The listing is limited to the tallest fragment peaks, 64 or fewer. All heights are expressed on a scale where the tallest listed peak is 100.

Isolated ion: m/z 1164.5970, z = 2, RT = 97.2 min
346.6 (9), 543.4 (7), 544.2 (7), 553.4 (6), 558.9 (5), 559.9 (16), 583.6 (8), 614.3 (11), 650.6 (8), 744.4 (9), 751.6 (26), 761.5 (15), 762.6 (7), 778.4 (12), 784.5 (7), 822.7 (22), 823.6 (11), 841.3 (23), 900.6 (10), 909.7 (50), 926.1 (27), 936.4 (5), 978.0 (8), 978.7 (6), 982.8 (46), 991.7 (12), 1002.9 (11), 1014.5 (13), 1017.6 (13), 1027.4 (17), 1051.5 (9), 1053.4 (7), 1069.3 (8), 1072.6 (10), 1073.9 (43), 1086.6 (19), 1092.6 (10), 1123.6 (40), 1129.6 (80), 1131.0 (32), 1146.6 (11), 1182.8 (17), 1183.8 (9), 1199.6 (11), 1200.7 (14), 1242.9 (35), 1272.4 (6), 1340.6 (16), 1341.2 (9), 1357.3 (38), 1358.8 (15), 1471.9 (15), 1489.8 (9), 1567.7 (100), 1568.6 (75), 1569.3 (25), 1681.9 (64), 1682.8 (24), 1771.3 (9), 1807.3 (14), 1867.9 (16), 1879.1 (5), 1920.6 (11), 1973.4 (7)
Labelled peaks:
- 650.6: y5
- 744.4: b6-NH3
- 751.6: y6
- 761.5: b6
- 762.6: b6 M+1
- 784.5: y14^2+
- 822.7: y7
- 823.6: y7 M+1
- 841.3: b7-NH3
- 909.7: y8
- 1017.6: y18-H2O^2+
- 1072.6: y9
- 1086.6: b9
- 1129.6: y10
- 1182.8: b10-NH3
- 1183.8: b10-NH3 M+1
- 1199.6: b10
- 1242.9: y11
- 1357.3: y12
- 1489.8: b13-NH3
- 1567.7: y14
- 1568.6: y14 M+1
- 1681.9: y15
- 1682.8: y15 M+1
- 1867.9: y16
Best match: EFAIWNPIDLGYSATQIAYR
P(correct): 99%
Molecular formula: C109H158N26O31 | Monoisotopic mass: 2327.1586 Da | Precursor mass error: +8.9 ppm | Species: Rhizobium leguminosarum | Neutral mass: 2327.179 Da

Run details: Recorded for this sample: material: root nodule bacteroids. Protease: trypsin. MS instrument: LTQ Orbitrap | fragmentation: CID. Fragment masses are of low resolution, good to about 0.5 m/z.